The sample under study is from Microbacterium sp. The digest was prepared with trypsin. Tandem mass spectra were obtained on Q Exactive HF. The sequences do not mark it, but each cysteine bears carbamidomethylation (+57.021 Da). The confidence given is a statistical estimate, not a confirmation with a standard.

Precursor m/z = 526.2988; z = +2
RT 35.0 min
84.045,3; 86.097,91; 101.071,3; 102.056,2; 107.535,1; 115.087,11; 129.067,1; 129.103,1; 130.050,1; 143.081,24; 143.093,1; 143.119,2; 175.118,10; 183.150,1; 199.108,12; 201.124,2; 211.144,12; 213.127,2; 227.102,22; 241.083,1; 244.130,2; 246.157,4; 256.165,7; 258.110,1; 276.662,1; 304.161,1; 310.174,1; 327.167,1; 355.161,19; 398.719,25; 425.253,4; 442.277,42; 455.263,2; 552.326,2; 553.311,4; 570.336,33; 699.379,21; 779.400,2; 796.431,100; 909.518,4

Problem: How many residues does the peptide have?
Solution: It has 10 residues.

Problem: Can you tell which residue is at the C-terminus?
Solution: Arginine [R].

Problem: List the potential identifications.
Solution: AALPEQPVAR
Reliability: firm, 99%
Other contenders: none

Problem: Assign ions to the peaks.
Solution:
84.05 Imm-E-H2O
86.10 Imm-L/I
101.07 Imm-Q
102.06 Imm-E
115.09 a2
143.08 b2
175.12 y1
183.15 internal LP-CO
199.11 internal PE-CO
211.14 internal LP
227.10 internal PE
246.16 y2
256.17 b3
258.11 internal EQ
355.16 internal PEQ
398.72 y7++
425.25 y4-NH3
442.28 y4
455.26 y8++
553.31 y5-NH3
570.34 y5
699.38 y6
779.40 y7-NH3
796.43 y7
909.52 y8